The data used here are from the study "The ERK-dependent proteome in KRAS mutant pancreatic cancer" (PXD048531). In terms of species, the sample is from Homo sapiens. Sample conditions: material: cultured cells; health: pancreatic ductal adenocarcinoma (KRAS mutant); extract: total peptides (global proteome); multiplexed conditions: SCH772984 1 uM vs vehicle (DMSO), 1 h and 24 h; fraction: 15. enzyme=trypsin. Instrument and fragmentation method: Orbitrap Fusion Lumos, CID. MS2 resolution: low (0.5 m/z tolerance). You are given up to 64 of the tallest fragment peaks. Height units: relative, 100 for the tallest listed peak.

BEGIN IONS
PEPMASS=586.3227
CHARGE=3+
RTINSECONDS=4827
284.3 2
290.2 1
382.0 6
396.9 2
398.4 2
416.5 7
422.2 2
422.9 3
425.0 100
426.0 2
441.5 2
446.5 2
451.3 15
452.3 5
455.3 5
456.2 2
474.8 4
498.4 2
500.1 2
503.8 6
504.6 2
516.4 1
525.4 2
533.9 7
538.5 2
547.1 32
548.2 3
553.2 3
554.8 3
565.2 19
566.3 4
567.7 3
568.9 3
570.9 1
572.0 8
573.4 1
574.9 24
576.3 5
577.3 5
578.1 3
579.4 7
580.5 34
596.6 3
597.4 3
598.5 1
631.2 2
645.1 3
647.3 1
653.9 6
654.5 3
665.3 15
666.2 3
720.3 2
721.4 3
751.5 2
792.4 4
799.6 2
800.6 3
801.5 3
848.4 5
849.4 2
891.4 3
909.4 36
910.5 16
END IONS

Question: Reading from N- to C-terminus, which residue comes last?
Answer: K, lysine.

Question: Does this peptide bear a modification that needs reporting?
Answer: Yes. The peptide carries the following: a TMTpro tag on the N-terminus and a TMTpro tag on K10.

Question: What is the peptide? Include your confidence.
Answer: [TMTpro]-SDGTPFPWNK[TMTpro]
Probability correct: 0.99

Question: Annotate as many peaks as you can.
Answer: 451.3 = y1 | 565.2 = y2 | 848.4 = y4 | 425.0 = y4²⁺ | 547.1 = y6²⁺ | 665.3 = b4 | 909.4 = b6 | 455.3 = b6²⁺ | 503.8 = b7²⁺ | 653.9 = b9²⁺ | 580.5 = precursor-H2O³⁺ | 452.3 = y1 isotope | 566.3 = y2 isotope | 666.2 = b4 isotope | 849.4 = y4 isotope | 910.5 = b6 isotope

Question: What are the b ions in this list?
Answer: b4, b6, b7 and b9.

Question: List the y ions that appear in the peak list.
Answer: y1, y2, y4 and y6.